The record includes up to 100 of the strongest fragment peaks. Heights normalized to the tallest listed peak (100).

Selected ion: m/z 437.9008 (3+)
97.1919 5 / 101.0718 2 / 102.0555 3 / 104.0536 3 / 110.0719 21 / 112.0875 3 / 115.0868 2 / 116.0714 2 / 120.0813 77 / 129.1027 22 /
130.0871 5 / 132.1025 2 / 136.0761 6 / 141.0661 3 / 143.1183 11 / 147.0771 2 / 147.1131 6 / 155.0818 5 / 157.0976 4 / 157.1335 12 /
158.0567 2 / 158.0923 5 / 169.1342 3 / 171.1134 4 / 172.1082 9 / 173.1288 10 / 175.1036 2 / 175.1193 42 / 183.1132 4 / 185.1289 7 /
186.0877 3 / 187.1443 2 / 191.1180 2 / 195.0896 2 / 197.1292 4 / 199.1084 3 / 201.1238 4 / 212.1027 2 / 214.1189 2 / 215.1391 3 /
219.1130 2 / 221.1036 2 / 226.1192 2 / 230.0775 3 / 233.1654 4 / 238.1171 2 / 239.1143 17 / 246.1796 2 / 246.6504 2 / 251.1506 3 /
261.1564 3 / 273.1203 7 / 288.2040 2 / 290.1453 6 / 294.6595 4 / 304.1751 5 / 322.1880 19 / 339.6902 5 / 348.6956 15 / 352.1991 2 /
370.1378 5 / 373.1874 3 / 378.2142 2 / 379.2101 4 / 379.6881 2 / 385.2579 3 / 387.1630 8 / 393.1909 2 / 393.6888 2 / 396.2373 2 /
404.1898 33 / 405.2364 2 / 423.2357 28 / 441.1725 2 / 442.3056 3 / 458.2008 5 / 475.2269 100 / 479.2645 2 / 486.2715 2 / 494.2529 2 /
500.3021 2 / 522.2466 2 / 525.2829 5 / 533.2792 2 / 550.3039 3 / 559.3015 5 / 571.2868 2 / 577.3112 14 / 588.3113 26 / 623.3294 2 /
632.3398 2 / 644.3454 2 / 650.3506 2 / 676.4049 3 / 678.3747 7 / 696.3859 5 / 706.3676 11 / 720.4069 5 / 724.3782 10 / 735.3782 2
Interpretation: AIHTPGFLANDR (99%)
Modifications: none
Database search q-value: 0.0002
Precursor neutral mass: 1310.681 Da
Residues whose order the peaks leave open: A1-I2, P5-G6
Labelled peaks:
| m/z | ion |
|---|---|
| 110.0719 | immonium H |
| 112.0875 | immonium R-NH3 |
| 120.0813 | immonium F |
| 155.0818 | internal-PG |
| 157.1335 | a_2+ |
| 158.0923 | y_1-NH3+ |
| 171.1134 | internal-TP-CO |
| 175.1193 | y_1+ |
| 185.1289 | b_2+ |
| 186.0877 | internal-AN |
| 199.1084 | internal-TP |
| 221.1036 | internal-HT-H2O |
| 230.0775 | internal-ND |
| 238.1171 | y_4++ |
| 239.1143 | internal-HT |
| 251.1506 | internal-IH |
| 273.1203 | y_2-NH3+ |
| 290.1453 | y_2+ |
| 294.6595 | y_5++ |
| 304.1751 | b_3-H2O+ |
| 322.1880 | b_3+ |
| 352.1991 | internal-IHT |
| 387.1630 | y_3-NH3+ |
| 393.1909 | internal-HTPG |
| 404.1898 | y_3+ |
| 423.2357 | b_4+ |
| 458.2008 | y_4-NH3+ |
| 475.2269 | y_4+ |
| 486.2715 | internal-PGFLA |
| 559.3015 | b_6-H2O+ |
| 571.2868 | y_5-NH3+ |
| 577.3112 | b_6+ |
| 588.3113 | y_5+ |
| 696.3859 | a_7+ |
| 706.3676 | b_7-H2O+ |
| 724.3782 | b_7+ |
| 735.3782 | y_6+ |

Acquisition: Protein digestion was performed with trypsin. Instrument = Q Exactive HF.